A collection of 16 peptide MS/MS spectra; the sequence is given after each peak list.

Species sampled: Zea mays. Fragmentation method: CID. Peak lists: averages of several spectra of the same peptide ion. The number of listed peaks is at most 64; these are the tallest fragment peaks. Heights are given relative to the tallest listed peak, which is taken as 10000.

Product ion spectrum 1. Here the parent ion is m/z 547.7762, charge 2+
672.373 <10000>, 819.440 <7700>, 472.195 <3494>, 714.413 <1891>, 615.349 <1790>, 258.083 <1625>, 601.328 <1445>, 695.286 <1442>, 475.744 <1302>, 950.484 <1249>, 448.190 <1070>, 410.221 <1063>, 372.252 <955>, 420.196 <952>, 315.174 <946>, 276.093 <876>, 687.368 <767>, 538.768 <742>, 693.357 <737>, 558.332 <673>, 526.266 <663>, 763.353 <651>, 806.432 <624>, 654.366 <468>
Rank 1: GSMFGGWKPK
ID confidence: 99%
Not ruled out: none
Intensity explained: 70%
Marked peaks: y3 = 372.252, y4 = 558.332, y5 = 615.349, y6 = 672.373, y7 = 819.440, y7++ = 410.221, y8 = 950.484, y8++ = 475.744, b3 = 276.093, b3-H2O = 258.083, parent-H2O++ = 538.768, internal WK = 315.174, internal FGGW = 448.190

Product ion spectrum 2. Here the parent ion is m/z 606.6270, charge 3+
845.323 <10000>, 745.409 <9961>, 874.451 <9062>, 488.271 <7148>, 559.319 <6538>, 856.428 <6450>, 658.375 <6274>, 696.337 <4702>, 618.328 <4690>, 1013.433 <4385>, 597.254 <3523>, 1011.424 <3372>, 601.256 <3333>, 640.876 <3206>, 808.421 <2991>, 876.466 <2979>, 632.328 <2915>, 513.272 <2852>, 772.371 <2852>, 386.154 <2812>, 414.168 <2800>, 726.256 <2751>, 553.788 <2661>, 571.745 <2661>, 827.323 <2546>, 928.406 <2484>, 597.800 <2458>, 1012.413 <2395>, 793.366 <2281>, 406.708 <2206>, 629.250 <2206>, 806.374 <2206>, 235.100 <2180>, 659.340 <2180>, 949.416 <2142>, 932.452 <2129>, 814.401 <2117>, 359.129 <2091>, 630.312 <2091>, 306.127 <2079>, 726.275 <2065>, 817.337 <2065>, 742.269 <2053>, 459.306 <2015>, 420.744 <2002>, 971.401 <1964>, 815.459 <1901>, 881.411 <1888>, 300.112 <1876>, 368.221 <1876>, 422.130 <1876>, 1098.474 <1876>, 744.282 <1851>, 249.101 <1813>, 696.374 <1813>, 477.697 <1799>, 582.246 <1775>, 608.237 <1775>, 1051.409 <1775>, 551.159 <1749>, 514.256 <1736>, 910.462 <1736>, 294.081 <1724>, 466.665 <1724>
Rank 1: EHAAYGDTVESVAGQGVK
ID confidence: 90%
Not ruled out: none
Intensity explained: 45%
Marked peaks: y5 = 488.271, y6 = 559.319, y7 = 658.375, y8 = 745.409, y9 = 874.451, b6 = 629.250, b7 = 744.282, b8 = 845.323, y9-H2O = 856.428, y14-H2O++ = 696.337, b2-H2O = 249.101, b6-H2O++ = 306.127, b7-H2O = 726.275, b8-H2O = 827.323, b8-H2O++ = 414.168, b11-H2O++ = 571.745, a6 = 601.256, a8 = 817.337, internal AY = 235.100

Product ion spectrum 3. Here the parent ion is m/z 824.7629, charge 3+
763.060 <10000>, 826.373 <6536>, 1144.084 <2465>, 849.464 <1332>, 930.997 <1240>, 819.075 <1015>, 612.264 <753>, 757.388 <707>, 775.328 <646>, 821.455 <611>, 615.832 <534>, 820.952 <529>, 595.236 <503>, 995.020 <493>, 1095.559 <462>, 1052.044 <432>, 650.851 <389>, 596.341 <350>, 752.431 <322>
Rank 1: GQPSNQYGGGLLAGPVHSVGPQVPR
ID confidence: 90%
Not ruled out: none
Intensity explained: 73%
Marked peaks: y5 = 596.341, y7 = 752.431, y13++ = 650.851, y17++ = 820.952, y18++ = 849.464, y19++ = 930.997, y20++ = 995.020, y21++ = 1052.044, y22++ = 1095.559, y23++ = 1144.084, y23+++ = 763.060, b6 = 612.264, b7 = 775.328, y8-H2O = 821.455, b6-NH3 = 595.236, parent-NH3+++ = 819.075

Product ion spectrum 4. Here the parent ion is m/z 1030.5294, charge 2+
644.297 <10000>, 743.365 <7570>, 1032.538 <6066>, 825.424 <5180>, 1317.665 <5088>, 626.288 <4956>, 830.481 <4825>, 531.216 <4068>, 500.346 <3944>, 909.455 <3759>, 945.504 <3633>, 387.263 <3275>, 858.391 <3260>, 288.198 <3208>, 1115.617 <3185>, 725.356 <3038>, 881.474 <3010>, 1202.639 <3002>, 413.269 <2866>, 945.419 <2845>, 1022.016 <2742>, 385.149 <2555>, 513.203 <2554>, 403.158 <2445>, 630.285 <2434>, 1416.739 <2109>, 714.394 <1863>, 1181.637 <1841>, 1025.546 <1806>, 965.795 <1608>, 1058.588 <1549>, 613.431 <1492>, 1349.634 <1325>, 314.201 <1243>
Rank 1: EIC[Carbamidomethyl]QLVDSGLDGC[Carbamidomethyl]ILVLR
ID confidence: 99%
Not ruled out: none
Intensity explained: 72%
Marked peaks: y2 = 288.198, y3 = 387.263, y4 = 500.346, y5 = 613.431, y7 = 830.481, y8 = 945.504, y9 = 1058.588, y10 = 1115.617, y11 = 1202.639, y12 = 1317.665, y13 = 1416.739, y16++ = 909.455, b3 = 403.158, b4 = 531.216, b5 = 644.297, b6 = 743.365, b7 = 858.391, b8 = 945.419, b3-H2O = 385.149, b4-H2O = 513.203, b5-H2O = 626.288, b6-H2O = 725.356

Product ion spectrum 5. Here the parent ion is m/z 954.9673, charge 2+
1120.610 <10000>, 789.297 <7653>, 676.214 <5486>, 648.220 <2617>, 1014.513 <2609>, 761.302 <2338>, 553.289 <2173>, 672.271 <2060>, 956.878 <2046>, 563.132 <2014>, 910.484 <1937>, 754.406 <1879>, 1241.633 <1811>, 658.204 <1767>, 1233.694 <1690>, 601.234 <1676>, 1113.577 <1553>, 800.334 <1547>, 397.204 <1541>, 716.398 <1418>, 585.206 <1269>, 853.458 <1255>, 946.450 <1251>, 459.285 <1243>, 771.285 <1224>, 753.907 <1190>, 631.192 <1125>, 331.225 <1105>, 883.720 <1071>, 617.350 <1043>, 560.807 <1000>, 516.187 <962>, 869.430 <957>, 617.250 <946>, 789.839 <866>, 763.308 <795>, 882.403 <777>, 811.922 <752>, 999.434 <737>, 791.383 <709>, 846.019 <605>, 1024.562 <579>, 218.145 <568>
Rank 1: GDDDC[Carbamidomethyl]LLPLGHWAQIAK
ID confidence: 99%
Not ruled out: none
Intensity explained: 65%
Marked peaks: y2 = 218.145, y3 = 331.225, y4 = 459.285, y6 = 716.398, y7 = 853.458, y8 = 910.484, y10 = 1120.610, y10++ = 560.807, y11 = 1233.694, y11++ = 617.350, y13++ = 753.907, b5 = 563.132, b6 = 676.214, b7 = 789.297, b9 = 999.434, b14++ = 789.839, b6-H2O = 658.204, b7-H2O = 771.285, a6 = 648.220, a7 = 761.302, parent-NH3++ = 946.450, y13++ M+1 = 754.406

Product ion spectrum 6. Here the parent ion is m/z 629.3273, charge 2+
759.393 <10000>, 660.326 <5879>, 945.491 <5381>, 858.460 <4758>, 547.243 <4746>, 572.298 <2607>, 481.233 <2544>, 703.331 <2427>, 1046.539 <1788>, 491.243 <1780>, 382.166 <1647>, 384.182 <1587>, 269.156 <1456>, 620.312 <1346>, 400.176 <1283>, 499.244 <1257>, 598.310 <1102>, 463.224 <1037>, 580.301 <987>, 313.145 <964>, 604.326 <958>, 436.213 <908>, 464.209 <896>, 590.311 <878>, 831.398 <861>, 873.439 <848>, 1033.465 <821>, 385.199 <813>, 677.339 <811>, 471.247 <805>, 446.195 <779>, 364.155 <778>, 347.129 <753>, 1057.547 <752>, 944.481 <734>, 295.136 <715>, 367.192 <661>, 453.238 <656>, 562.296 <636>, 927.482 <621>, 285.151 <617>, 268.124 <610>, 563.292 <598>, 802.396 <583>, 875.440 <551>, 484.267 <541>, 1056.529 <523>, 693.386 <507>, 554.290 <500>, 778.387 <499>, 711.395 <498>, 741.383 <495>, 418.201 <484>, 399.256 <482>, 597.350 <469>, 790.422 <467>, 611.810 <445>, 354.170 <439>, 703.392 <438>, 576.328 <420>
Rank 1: GGPTSVVIYDIH
ID confidence: 99%
Not ruled out: none
Intensity explained: 72%
Marked peaks: y2 = 269.156, y3 = 384.182, y4 = 547.243, y5 = 660.326, y6 = 759.393, y7 = 858.460, y8 = 945.491, y9 = 1046.539, y10++ = 572.298, b4 = 313.145, b5 = 400.176, b6 = 499.244, b7 = 598.310, b8 = 711.395, y6-H2O = 741.383, y8-H2O = 927.482, y10-H2O++ = 563.292, b4-H2O = 295.136, b5-H2O = 382.166, b6-H2O = 481.233, b7-H2O = 580.301, b8-H2O = 693.386, a4 = 285.151, a6 = 471.247, parent-H2O++ = 620.312, internal PTSV = 385.199, internal SVVI = 399.256, internal PTSVV = 484.267, internal VIYD = 491.243, internal PTSVVI = 597.350

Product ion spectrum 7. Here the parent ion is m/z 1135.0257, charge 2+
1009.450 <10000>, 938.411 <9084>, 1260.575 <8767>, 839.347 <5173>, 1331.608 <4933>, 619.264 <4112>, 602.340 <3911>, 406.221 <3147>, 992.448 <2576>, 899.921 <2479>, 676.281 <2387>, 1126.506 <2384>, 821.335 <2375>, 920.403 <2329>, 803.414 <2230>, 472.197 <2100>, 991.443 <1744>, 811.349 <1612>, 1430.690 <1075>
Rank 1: GDLGEFGYVAPEC[Carbamidomethyl]ASNPVGTTK
ID confidence: 90%
Not ruled out: none
Intensity explained: 97%
Marked peaks: y4 = 406.221, y6 = 602.340, y8 = 803.414, y12 = 1260.575, y13 = 1331.608, y14 = 1430.690, y19++ = 992.448, b5 = 472.197, b6 = 619.264, b7 = 676.281, b8 = 839.347, b9 = 938.411, b10 = 1009.450, b8-H2O = 821.335, b9-H2O = 920.403, b10-H2O = 991.443, a8 = 811.349, parent-NH3++ = 1126.506

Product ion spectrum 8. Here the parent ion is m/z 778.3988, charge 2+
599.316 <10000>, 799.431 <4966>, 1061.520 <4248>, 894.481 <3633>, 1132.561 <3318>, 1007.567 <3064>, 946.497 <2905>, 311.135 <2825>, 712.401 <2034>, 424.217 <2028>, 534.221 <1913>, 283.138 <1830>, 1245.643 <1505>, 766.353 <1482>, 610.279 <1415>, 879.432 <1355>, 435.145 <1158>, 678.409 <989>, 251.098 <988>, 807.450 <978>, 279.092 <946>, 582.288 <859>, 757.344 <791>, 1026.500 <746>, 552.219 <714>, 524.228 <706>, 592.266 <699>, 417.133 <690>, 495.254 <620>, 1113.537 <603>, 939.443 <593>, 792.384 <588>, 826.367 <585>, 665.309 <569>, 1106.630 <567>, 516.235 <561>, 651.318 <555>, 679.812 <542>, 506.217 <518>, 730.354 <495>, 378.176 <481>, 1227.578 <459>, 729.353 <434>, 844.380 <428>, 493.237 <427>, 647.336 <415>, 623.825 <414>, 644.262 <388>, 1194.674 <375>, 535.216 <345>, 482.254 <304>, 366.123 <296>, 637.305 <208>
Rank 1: FYLADFSIPNVNR
ID confidence: 99%
Not ruled out: none
Intensity explained: 60%
Marked peaks: y5 = 599.316, y6 = 712.401, y7 = 799.431, y8 = 946.497, y9 = 1061.520, y10 = 1132.561, y11 = 1245.643, b2 = 311.135, b3 = 424.217, b4 = 495.254, b5 = 610.279, b6 = 757.344, b7 = 844.380, y5-NH3 = 582.288, b5-H2O = 592.266, b7-H2O = 826.367, b8-H2O = 939.443, a2 = 283.138, a6 = 729.353

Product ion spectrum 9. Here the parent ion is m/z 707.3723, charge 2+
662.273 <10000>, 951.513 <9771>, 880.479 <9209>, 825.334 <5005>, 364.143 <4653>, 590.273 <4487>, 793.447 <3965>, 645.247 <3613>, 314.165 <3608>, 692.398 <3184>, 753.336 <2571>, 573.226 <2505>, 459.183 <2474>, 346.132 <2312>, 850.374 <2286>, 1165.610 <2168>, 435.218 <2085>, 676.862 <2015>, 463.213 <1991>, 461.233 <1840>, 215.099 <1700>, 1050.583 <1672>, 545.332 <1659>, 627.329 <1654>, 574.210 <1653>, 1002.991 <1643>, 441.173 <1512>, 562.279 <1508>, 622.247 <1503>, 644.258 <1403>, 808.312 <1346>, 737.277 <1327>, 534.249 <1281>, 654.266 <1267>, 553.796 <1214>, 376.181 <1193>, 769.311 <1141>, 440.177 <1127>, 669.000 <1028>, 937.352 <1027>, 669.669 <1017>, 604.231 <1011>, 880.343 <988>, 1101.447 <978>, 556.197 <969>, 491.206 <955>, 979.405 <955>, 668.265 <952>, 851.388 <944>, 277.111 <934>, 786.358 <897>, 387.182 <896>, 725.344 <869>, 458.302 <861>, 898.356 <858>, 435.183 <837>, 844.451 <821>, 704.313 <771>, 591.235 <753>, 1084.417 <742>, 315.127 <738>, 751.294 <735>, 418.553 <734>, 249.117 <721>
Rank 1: FTDVASTFSGIIR
ID confidence: 99%
Not ruled out: none
Intensity explained: 37%
Marked peaks: y4 = 458.302, y5 = 545.332, y6 = 692.398, y7 = 793.447, y8 = 880.479, y9 = 951.513, y10 = 1050.583, y11 = 1165.610, b2 = 249.117, b3 = 364.143, b4 = 463.213, b5 = 534.249, b3-H2O = 346.132, b7-H2O = 704.313, b8-H2O = 851.388, a4 = 435.218, internal TDVA = 387.182

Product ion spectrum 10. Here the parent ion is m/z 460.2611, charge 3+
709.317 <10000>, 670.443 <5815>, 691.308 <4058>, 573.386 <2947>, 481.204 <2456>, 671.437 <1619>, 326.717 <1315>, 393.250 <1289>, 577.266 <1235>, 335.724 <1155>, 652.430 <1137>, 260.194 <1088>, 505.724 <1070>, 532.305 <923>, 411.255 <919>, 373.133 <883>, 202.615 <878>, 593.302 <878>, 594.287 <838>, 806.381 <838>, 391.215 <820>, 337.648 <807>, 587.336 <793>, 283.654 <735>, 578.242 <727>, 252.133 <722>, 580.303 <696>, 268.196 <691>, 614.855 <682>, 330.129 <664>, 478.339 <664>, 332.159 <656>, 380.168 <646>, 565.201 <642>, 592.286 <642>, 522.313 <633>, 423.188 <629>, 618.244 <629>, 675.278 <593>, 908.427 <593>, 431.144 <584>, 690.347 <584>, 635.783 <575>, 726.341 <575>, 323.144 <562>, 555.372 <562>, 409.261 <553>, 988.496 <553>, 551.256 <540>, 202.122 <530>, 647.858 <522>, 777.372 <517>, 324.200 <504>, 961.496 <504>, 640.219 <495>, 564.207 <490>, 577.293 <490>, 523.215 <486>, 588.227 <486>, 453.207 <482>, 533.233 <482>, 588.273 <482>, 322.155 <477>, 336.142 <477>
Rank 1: GGQHTLDPLTVLK
ID confidence: 99%
Not ruled out: none
Intensity explained: 57%
Marked peaks: y2 = 260.194, y5 = 573.386, y6 = 670.443, y6++ = 335.724, y7++ = 393.250, b4 = 380.168, b5 = 481.204, b6 = 594.287, b7 = 709.317, b8 = 806.381, y5-H2O = 555.372, y6-H2O = 652.430, y6-H2O++ = 326.717, b6-NH3 = 577.266, b7-H2O = 691.308, internal GQH = 323.144, internal PLTV = 411.255, y6 M+1 = 671.437

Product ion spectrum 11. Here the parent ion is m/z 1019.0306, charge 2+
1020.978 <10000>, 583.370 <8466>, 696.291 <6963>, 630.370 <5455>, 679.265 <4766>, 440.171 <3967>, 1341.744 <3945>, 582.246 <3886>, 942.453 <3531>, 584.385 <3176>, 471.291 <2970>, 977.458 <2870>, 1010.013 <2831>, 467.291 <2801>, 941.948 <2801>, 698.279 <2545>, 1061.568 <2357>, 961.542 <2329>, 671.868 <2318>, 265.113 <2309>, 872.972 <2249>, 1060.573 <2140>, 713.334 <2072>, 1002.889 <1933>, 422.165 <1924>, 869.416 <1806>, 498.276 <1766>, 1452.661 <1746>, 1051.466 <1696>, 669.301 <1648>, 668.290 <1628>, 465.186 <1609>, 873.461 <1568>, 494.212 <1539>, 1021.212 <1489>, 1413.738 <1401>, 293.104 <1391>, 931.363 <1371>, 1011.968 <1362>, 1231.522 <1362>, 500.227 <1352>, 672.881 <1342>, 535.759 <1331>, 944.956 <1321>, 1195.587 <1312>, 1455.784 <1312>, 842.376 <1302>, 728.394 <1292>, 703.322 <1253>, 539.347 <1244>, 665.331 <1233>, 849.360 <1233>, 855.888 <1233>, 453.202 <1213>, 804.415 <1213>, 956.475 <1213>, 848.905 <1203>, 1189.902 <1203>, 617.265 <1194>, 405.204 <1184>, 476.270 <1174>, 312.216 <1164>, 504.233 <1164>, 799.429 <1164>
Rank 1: EYFAANPALTSELPSTVVK
ID confidence: 90%
Not ruled out: none
Intensity explained: 38%
Marked peaks: y6 = 630.370, y10 = 1060.573, y13 = 1341.744, y14 = 1455.784, y14++ = 728.394, y16++ = 799.429, y17++ = 872.972, b2 = 293.104, b3 = 440.171, b5 = 582.246, b6 = 696.291, b9 = 977.458, b3-H2O = 422.165, b6-NH3 = 679.265, a2 = 265.113, a6 = 668.290, parent-H2O++ = 1010.013, internal YFAA = 453.202, y17++ M+1 = 873.461, y10 M+1 = 1061.568

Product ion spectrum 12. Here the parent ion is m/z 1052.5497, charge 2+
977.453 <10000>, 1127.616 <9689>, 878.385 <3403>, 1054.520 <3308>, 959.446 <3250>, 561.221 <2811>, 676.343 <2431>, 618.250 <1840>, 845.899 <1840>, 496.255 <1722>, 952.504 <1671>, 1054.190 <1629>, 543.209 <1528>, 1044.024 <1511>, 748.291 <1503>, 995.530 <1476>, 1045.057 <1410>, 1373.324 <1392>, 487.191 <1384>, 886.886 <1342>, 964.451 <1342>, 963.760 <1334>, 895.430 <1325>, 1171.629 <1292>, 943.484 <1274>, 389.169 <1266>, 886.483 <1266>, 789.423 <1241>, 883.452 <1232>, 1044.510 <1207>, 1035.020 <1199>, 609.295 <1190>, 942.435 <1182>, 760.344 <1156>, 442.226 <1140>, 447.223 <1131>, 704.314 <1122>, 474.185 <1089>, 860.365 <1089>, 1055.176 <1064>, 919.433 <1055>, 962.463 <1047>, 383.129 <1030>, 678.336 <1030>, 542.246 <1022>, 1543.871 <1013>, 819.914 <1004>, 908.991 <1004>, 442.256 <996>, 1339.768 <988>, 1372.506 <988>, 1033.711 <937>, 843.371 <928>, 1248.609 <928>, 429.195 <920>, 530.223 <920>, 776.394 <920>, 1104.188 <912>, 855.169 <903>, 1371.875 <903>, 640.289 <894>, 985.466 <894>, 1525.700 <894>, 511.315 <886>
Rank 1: GGSSGAGSGFLVPLQLSDDLVK
ID confidence: 90%
Not ruled out: none
Intensity explained: 46%
Marked peaks: y6 = 676.343, y7 = 789.423, y10 = 1127.616, y12 = 1339.768, y14 = 1543.871, y20++ = 995.530, b7 = 474.185, b8 = 561.221, b9 = 618.250, b11 = 878.385, b12 = 977.453, y19-NH3++ = 943.484, b8-H2O = 543.209, b11-H2O = 860.365, b12-H2O = 959.446, parent-NH3++ = 1044.024, internal LQLS = 442.256, parent-NH3++ M+1 = 1044.510

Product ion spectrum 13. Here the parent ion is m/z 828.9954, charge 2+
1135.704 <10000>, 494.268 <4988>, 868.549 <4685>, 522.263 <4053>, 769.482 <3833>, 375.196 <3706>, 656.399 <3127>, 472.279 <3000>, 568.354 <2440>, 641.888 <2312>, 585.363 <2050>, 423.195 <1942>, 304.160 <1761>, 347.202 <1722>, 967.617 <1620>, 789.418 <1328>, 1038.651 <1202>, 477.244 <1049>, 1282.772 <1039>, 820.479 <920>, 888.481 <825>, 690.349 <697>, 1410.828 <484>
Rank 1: FVGAFPAVVLALPSLR
ID confidence: 99%
Not ruled out: none
Intensity explained: 93%
Marked peaks: y4 = 472.279, y5 = 585.363, y6 = 656.399, y7 = 769.482, y8 = 868.549, y9 = 967.617, y10 = 1038.651, y11 = 1135.704, y11++ = 568.354, y12++ = 641.888, y14 = 1410.828, b3 = 304.160, b4 = 375.196, b5 = 522.263, b7 = 690.349, b8 = 789.418, b9 = 888.481, a4 = 347.202, a5 = 494.268, parent-NH3++ = 820.479

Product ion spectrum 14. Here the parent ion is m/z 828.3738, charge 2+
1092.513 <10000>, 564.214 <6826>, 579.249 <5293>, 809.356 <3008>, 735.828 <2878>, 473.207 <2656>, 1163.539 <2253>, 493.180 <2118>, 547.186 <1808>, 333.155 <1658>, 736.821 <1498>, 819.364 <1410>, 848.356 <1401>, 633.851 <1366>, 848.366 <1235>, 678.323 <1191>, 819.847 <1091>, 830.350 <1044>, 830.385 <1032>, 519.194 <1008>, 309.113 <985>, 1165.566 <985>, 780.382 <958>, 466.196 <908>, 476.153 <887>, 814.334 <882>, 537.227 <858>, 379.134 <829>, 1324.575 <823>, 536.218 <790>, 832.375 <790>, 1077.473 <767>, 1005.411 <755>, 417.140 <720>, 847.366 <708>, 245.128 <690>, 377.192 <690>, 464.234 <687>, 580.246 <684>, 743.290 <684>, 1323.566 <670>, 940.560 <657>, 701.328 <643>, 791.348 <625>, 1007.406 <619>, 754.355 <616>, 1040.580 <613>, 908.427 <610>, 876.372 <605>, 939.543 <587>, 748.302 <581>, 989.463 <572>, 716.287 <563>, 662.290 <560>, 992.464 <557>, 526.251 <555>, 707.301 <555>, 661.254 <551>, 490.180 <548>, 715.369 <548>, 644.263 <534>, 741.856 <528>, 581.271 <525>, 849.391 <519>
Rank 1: GQFC[Carbamidomethyl]APSVMVN[Deamidated]STEK
ID confidence: 99%
Not ruled out: none
Intensity explained: 63%
Marked peaks: y3 = 377.192, y4 = 464.234, y5 = 579.249, y6 = 678.323, y7 = 809.356, y8 = 908.427, y10 = 1092.513, y11 = 1163.539, y12 = 1323.566, y12++ = 662.290, y13++ = 735.828, b3 = 333.155, b4 = 493.180, b5 = 564.214, b6 = 661.254, b7 = 748.302, b8 = 847.366, b10 = 1077.473, y7-H2O = 791.348, b4-NH3 = 476.153, b5-NH3 = 547.186, b8-NH3 = 830.350, a5 = 536.218, parent-H2O++ = 819.364, parent-NH3++ = 819.847, internal FC[Carbamidomethyl]A = 379.134, y5 M+1 = 580.246, y12 M+1 = 1324.575

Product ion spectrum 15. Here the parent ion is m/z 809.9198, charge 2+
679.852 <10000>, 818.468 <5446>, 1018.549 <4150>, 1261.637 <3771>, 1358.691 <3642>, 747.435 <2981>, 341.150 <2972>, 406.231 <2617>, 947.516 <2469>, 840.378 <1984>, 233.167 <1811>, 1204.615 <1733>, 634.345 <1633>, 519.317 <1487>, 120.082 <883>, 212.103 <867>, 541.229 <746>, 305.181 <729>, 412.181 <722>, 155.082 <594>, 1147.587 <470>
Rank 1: FLPGGEAEALDITGTK
ID confidence: 99%
Not ruled out: none
Intensity explained: 96%
Marked peaks: y3 = 305.181, y4 = 406.231, y5 = 519.317, y6 = 634.345, y7 = 747.435, y8 = 818.468, y9 = 947.516, y10 = 1018.549, y11 = 1147.587, y12 = 1204.615, y13 = 1261.637, y14 = 1358.691, y14++ = 679.852, a2 = 233.167, internal PG = 155.082, internal PGG = 212.103, internal PGGE = 341.150, internal PGGEA = 412.181, internal PGGEAE = 541.229, imm(F) = 120.082

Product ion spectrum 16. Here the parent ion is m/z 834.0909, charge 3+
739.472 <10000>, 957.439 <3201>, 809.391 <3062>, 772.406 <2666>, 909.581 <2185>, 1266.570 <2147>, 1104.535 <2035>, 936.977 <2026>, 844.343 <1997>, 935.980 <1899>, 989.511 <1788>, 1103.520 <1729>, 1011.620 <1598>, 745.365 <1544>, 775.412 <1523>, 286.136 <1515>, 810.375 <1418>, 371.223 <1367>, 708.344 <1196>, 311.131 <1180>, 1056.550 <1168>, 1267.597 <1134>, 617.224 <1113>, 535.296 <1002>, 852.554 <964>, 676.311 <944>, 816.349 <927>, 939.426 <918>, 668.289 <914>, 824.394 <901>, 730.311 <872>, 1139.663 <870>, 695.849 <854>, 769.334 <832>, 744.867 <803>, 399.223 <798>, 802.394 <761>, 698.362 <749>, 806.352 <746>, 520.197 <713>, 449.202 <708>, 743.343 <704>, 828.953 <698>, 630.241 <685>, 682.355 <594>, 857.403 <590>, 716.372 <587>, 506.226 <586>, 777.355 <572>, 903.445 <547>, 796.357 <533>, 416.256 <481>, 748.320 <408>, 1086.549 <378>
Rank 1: FYFGDDVLPC[Carbamidomethyl]FETGIPLLLQR
ID confidence: 90%
Not ruled out: none
Intensity explained: 41%
Marked peaks: y3 = 416.256, y6 = 739.472, y7 = 852.554, y8 = 909.581, y10 = 1139.663, y13++ = 772.406, y14++ = 828.953, y16++ = 935.980, b2 = 311.131, b5 = 630.241, b7 = 844.343, b8 = 957.439, y3-NH3 = 399.223, y19-H2O++ = 1086.549, b8-H2O = 939.426, a7 = 816.349